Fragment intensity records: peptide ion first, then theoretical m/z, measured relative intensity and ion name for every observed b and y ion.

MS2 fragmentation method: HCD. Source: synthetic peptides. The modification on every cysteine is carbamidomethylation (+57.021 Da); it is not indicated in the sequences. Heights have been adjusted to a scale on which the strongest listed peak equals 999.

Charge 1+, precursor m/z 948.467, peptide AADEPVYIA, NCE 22
[258.108,10] [b3]
[366.202,20] [y3]
[387.151,70] [b4]
[484.204,60] [b5]
[562.324,460] [y5]
[583.272,340] [b6]
[691.366,30] [y6]
[746.336,659] [b7]
[806.393,10] [y7]
[859.420,999] [b8]

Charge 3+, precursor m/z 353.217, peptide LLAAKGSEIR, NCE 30
[175.119,140] [y1]
[227.175,80] [b2]
[288.203,360] [y2]
[345.201,490] [y6 2+]
[380.719,280] [y7 2+]
[416.238,360] [y8 2+]
[417.246,50] [y3]
[472.780,130] [y9 2+]
[504.278,90] [y4]
[561.299,999] [y5]
[689.394,220] [y6]
[760.431,130] [y7]
[831.468,30] [y8]

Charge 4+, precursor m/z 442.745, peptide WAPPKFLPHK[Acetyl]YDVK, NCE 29
[147.113,350] [y1]
[246.181,999] [y2]
[258.124,110] [b2]
[361.208,30] [y3]
[416.222,70] [y6 2+]
[452.229,10] [b4]
[464.748,410] [y7 2+]
[471.934,110] [y11 3+]
[504.285,350] [y12 3+]
[508.266,10] [b12 3+]
[521.290,40] [y8 2+]
[524.271,100] [y4]
[527.964,100] [y13 3+]
[537.798,10] [b9 2+]
[594.824,160] [y9 2+]
[658.872,70] [y10 2+]
[694.377,170] [y5]
[704.382,10] [b11 2+]
[707.398,350] [y11 2+]
[755.924,20] [y12 2+]
[761.896,40] [b12 2+]
[831.436,70] [y6]
[928.489,270] [y7]
[1041.573,40] [y8]
[1188.641,50] [y9]

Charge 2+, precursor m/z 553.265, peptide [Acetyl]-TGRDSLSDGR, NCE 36
[175.119,70] [y1]
[232.140,999] [y2]
[347.167,30] [y3]
[357.188,50] [b3]
[434.199,70] [y4]
[472.215,80] [b4]
[481.736,20] [y9 2+]
[547.283,50] [y5]
[559.247,40] [b5]
[634.315,120] [y6]
[672.331,50] [b6]
[749.342,120] [y7]
[759.363,40] [b7]
[874.390,490] [b8]
[931.412,30] [b9]

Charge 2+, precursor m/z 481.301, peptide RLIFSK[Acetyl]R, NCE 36
[175.119,999] [y1]
[270.192,110] [b2]
[345.224,80] [y2]
[383.277,230] [b3]
[432.257,250] [y3]
[530.345,340] [b4]
[579.325,629] [y4]
[617.377,649] [b5]
[692.409,879] [y5]
[787.482,330] [b6]
[805.493,959] [y6]

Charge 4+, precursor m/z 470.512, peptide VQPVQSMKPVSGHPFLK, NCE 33
[147.113,260] [y1]
[228.134,999] [b2]
[252.663,90] [y4 2+]
[260.197,260] [y2]
[321.192,30] [y5 2+]
[325.187,380] [b3]
[327.855,40] [y9 3+]
[393.219,40] [y7 2+]
[407.265,100] [y3]
[414.234,40] [y11 3+]
[442.753,30] [y8 2+]
[443.245,30] [y12 3+]
[485.931,40] [y13 3+]
[491.279,400] [y9 2+]
[504.318,789] [y4]
[518.954,50] [y14 3+]
[551.304,500] [y15 3+]
[555.327,130] [y10 2+]
[620.847,50] [y11 2+]
[664.363,220] [y12 2+]
[698.398,150] [y6]
[728.392,509] [y13 2+]
[777.927,310] [y14 2+]
[785.430,539] [y7]
[884.499,150] [y8]
[981.552,989] [y9]
[1109.647,60] [y10]
[1181.635,20] [b11]
[1240.687,20] [y11]
[1327.719,40] [y12]

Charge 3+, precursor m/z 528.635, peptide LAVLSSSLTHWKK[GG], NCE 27
[185.128,400] [b2]
[261.156,60] [y1]
[284.197,160] [b3]
[389.251,30] [y2]
[397.281,10] [b4]
[507.280,40] [y7 2+]
[550.796,120] [y8 2+]
[575.330,70] [y3]
[594.312,809] [y9 2+]
[650.854,919] [y10 2+]
[700.388,999] [y11 2+]
[712.389,60] [y4]
[735.907,440] [y12 2+]
[813.437,80] [y5]
[926.521,20] [y6]
[1013.553,30] [y7]
[1100.585,30] [y8]
[1187.617,60] [y9]
[1300.701,10] [y10]

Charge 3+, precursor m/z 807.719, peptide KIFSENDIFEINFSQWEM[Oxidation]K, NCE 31
[147.113,170] [y1]
[242.186,70] [b2]
[294.148,500] [y2]
[389.255,100] [b3]
[417.703,50] [b7 2+]
[423.191,220] [y3]
[474.245,60] [b8 2+]
[476.287,60] [b4]
[486.218,90] [y7 2+]
[547.779,40] [b9 2+]
[605.329,120] [b5]
[609.270,430] [y4]
[612.301,100] [b10 2+]
[737.329,180] [y5]
[799.398,150] [b13 2+]
[824.361,839] [y6]
[834.399,919] [b7]
[947.483,999] [b8]
[971.429,400] [y7]
[973.435,60] [y15 2+]
[1085.472,699] [y8]
[1094.552,360] [b9]
[1198.556,220] [y9]
[1223.594,959] [b10]
[1327.599,80] [y10]
[1336.678,150] [b11]
[1450.721,70] [b12]
[1474.667,70] [y11]

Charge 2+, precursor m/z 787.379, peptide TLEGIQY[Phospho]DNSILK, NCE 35
[147.113,395] [y1]
[215.139,999] [b2]
[260.197,395] [y2]
[344.182,131] [b3]
[373.281,79] [y3]
[401.203,237] [b4]
[460.313,237] [y4]
[530.739,53] [y8 2+]
[574.356,342] [y5]
[689.383,263] [y6]
[932.412,500] [y7]
[1060.471,263] [y8]
[1173.555,53] [y9]
[1230.577,368] [y10]
[1359.619,53] [y11]

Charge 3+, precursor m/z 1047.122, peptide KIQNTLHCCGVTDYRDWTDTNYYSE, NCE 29
[148.060,333] [y1]
[235.092,999] [y2]
[242.186,78] [b2]
[398.156,235] [y3]
[498.258,59] [b8 2+]
[578.273,98] [b9 2+]
[606.784,196] [b10 2+]
[656.318,215] [b11 2+]
[698.420,118] [b6]
[764.356,235] [b13 2+]
[835.478,196] [b7]
[923.938,78] [b15 2+]
[981.451,157] [b16 2+]
[995.509,78] [b8]
[1074.491,137] [b17 2+]
[1125.015,118] [b18 2+]
[1182.528,294] [b19 2+]
[1233.052,157] [b20 2+]
[1290.074,783] [b21 2+]
[1371.605,431] [b22 2+]

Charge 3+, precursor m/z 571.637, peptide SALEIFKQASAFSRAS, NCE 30
[159.076,559] [b2]
[272.160,380] [b3]
[401.203,310] [b4]
[420.220,440] [y4]
[514.287,130] [b5]
[526.778,400] [y10 2+]
[567.289,839] [y5]
[600.312,579] [y11 2+]
[638.326,569] [y6]
[656.854,829] [y12 2+]
[661.356,80] [b6]
[721.375,999] [y13 2+]
[725.358,689] [y7]
[768.912,90] [b14 2+]
[777.917,729] [y14 2+]
[796.395,519] [y8]
[917.509,130] [b8]
[924.453,500] [y9]
[988.546,100] [b9]
[1052.548,120] [y10]

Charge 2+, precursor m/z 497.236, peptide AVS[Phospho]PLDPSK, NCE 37
[147.113,180] [y1]
[171.113,130] [b2]
[234.145,200] [y2]
[328.684,100] [y6 2+]
[331.198,999] [y3]
[338.111,60] [b3]
[446.225,190] [y4]
[559.309,110] [y5]
[656.361,230] [y6]
[823.360,10] [y7]